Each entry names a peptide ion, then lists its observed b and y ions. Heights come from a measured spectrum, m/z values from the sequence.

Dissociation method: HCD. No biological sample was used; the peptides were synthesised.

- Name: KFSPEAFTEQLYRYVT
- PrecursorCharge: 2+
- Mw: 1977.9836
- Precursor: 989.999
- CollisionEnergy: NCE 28
#m/z intensidad asignación
120.066 35 y1
276.171 166 b2
363.203 336 b3
538.298 112 y4
589.298 90 b5
660.335 83 b6
701.362 106 y5
799.404 188 b13^2+
807.404 111 b7
808.901 136 y13^2+
814.446 144 y6
880.936 237 b14^2+
930.470 1000 b15^2+
942.504 97 y7
1071.547 129 y8
1319.663 139 y10
1390.700 82 y11
//

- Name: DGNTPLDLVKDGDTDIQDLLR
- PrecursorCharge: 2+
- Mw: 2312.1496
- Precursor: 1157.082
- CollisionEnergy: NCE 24
#m/z intensidad asignación
175.119 108 y1
401.287 193 y3
757.457 261 y6
963.513 435 y17^2+
973.531 248 y8
1014.036 128 y18^2+
1099.569 1000 y20^2+
1145.580 288 y10
1168.584 172 b11
1260.607 321 y11
1340.633 144 b13
1388.702 301 y12
1487.770 181 y13
1556.708 170 b15
1600.854 241 y14
1912.877 125 b18
//

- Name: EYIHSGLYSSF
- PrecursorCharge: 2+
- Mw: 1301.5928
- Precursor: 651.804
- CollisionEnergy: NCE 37
#m/z intensidad asignación
166.086 1000 y1
253.118 435 y2
293.113 118 b2
340.150 24 y3
406.197 20 b3
503.214 6 y4
543.256 169 b4
616.298 10 y5
630.288 90 b5
687.310 207 b6
800.394 191 b7
897.410 5 y8
963.457 29 b8
1050.489 8 b9
//

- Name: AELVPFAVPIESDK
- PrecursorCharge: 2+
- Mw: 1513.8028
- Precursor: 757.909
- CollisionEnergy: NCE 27
#m/z intensidad asignación
147.113 2 y1
201.087 170 b2
314.171 563 b3
349.172 8 y3
413.239 121 b4
478.214 9 y4
510.292 3 b5
551.793 277 y10^2+
601.327 34 y11^2+
688.351 217 y6
728.398 12 b7
787.420 42 y7
827.466 6 b8
858.457 64 y8
1005.525 37 y9
1102.578 1000 y10
1201.646 27 y11
1314.730 7 y12
//

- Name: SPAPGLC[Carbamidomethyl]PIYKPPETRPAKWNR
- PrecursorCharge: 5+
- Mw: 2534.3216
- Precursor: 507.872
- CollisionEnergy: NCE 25
#m/z intensidad asignación
175.119 21 y1
185.092 157 b2
256.129 133 b3
289.162 5 y2
343.530 59 y8^3+
353.182 7 b4
410.203 106 b5
451.246 112 y11^3+
464.267 226 y7^2+
475.241 14 y3
493.944 21 y12^3+
514.791 85 y8^2+
523.287 260 b6
548.299 72 y13^3+
585.993 55 y14^3+
618.344 1000 y15^3+
627.839 45 y10^2+
671.688 62 y16^3+
676.365 233 y11^2+
683.318 46 b7
728.390 59 y18^3+
740.413 31 y12^2+
760.741 10 y19^3+
771.426 9 y6
821.944 66 y13^2+
//

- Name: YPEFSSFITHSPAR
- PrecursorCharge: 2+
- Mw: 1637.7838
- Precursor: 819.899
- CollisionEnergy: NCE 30
#m/z intensidad asignación
175.119 200 y1
261.123 208 b2
343.209 168 y3
390.166 299 b3
430.241 272 y4
537.234 58 b4
567.300 210 y5
625.320 297 y11^2+
668.347 434 y6
689.841 173 y12^2+
738.367 1000 y13^2+
781.432 266 y7
928.500 185 y8
971.451 64 b8
1015.532 338 y9
1102.564 579 y10
1209.557 214 b10
1249.632 409 y11
1378.675 328 y12
//

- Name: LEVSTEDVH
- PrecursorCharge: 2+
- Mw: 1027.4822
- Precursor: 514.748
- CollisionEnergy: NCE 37
#m/z intensidad asignación
156.077 1000 y1
243.134 889 b2
255.145 305 y2
300.635 10 y5^2+
342.202 24 b3
344.151 36 y6^2+
370.172 172 y3
429.234 5 b4
499.215 112 y4
600.262 125 y5
687.294 261 y6
786.363 169 y7
915.405 34 y8
//

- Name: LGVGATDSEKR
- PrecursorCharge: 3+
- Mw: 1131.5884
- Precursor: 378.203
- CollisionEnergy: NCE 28
#m/z intensidad asignación
171.113 140 b2
175.119 104 y1
260.148 53 y4^2+
303.214 83 y2
317.661 49 y5^2+
368.185 293 y6^2+
403.704 236 y7^2+
432.215 1000 y8^2+
481.749 252 y9^2+
510.259 635 y10^2+
519.289 222 y4
634.315 278 y5
735.363 458 y6
806.400 82 y7
863.422 489 y8
//